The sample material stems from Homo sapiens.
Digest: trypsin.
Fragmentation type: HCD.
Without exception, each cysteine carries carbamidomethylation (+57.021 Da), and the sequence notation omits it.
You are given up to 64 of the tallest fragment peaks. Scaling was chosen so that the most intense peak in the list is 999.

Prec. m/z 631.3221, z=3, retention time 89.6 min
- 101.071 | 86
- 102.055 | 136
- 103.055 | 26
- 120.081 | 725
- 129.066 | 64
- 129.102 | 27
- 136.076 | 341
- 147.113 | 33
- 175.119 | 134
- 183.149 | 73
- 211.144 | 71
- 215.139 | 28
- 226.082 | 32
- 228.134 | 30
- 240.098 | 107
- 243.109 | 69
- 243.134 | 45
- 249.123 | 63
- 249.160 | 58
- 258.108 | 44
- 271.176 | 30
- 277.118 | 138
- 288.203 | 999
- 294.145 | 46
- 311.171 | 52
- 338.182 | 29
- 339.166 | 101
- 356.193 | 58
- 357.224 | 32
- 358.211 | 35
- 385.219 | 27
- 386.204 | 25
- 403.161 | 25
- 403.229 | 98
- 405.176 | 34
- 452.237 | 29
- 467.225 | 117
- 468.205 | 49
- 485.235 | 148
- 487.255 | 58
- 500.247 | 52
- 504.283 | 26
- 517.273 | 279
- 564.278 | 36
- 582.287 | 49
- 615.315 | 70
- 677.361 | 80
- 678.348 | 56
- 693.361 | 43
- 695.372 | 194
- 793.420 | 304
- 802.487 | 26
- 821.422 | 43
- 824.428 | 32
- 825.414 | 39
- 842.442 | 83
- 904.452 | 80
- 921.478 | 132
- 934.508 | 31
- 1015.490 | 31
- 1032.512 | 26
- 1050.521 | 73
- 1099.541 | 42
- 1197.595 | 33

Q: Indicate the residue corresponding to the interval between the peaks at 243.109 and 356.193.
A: The match is leucine or isoleucine (L/I): gap 113.084, residue mass 113.084.

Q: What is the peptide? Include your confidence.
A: QNLEPLFEQYINN(+0.98)LR
How sure: 0.99

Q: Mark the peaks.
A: 175.119 is y1 | 288.203 is y2 | 403.229 is y3 | 517.273 is y4 | 793.420 is y6 | 921.478 is y7 | 1050.521 is y8 | 1197.595 is y9 | 243.109 is b2 | 356.193 is b3 | 485.235 is b4 | 582.287 is b5 | 695.372 is b6 | 842.442 is b7 | 1099.541 is b9 | 271.176 is y2-NH3 | 385.219 is y3-H2O | 386.204 is y3-NH3 | 500.247 is y4-NH3 | 904.452 is y7-NH3 | 1032.512 is y8-H2O | 226.082 is b2-NH3 | 338.182 is b3-H2O | 339.166 is b3-NH3 | 467.225 is b4-H2O | 468.205 is b4-NH3 | 564.278 is b5-H2O | 677.361 is b6-H2O | 678.348 is b6-NH3 | 824.428 is b7-H2O | 101.071 is a1 | 183.149 is PL-CO internal | 211.144 is PL internal | 215.139 is LE-CO internal | 228.134 is NL internal | 240.098 is EQ-H2O internal | 243.134 is LE internal | 249.123 is FE-CO internal | 258.108 is EQ internal | 277.118 is FE internal | 358.211 is PLF internal | 405.176 is FEQ internal | 487.255 is EPLF internal | 615.315 is PLFEQ internal | 102.055 is Imm-E | 120.081 is Imm-F | 136.076 is Imm-Y

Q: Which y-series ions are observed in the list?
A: y1, y2, y3, y4, y6, y7, y8 and y9.